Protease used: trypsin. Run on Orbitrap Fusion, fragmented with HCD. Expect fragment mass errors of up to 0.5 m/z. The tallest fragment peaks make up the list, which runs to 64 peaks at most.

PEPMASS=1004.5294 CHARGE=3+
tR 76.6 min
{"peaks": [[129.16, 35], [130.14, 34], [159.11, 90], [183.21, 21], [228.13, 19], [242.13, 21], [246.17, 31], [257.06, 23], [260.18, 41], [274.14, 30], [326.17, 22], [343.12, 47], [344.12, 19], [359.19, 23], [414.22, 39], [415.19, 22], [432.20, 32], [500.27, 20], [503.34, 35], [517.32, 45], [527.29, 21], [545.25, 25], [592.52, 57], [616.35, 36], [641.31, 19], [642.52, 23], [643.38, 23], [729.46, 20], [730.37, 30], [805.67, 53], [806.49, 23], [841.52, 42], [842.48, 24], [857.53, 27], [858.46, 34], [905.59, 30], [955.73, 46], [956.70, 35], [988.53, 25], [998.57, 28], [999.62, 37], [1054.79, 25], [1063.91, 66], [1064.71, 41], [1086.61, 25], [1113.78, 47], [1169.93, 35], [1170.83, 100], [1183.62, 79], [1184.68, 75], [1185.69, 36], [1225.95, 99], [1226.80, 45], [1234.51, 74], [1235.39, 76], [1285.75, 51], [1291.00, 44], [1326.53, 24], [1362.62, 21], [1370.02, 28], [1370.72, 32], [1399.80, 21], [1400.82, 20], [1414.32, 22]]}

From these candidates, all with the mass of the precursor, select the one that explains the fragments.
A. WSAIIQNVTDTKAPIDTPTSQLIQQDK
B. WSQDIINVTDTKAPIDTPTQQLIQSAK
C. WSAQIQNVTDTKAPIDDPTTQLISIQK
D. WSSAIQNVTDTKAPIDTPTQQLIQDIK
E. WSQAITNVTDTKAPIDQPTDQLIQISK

D
The matched b and y ions number 3 for A, 9 for B, 3 for C, 23 for D and 3 for E.

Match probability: 0.99
Explained peaks: 159.11 imm. W | 1183.62 y10 | 1184.68 y10 13C | 1234.51 y22^2 | 1063.91 y19^2 | 592.52 y10^2 | 805.67 y14^2 | 343.12 b3-H2O | 955.73 y17^2 | 1291.00 y23^2 | 260.18 y2 | 616.35 y5 | 1169.93 y21^2 | 503.34 y4 | 129.16 y1-H2O | 432.20 b4 | 246.17 a2 | 274.14 b2 | 998.57 parent-H2O^3 | 1370.02 y25^2 | 857.53 y7 | 545.25 b5 | 1086.61 y9 | 1054.79 y19-H2O^2 | 1326.53 y24^2 | 527.29 b5-H2O | 1399.80 y12 | 242.13 y2-H2O | 1400.82 y12 13C | 729.46 y6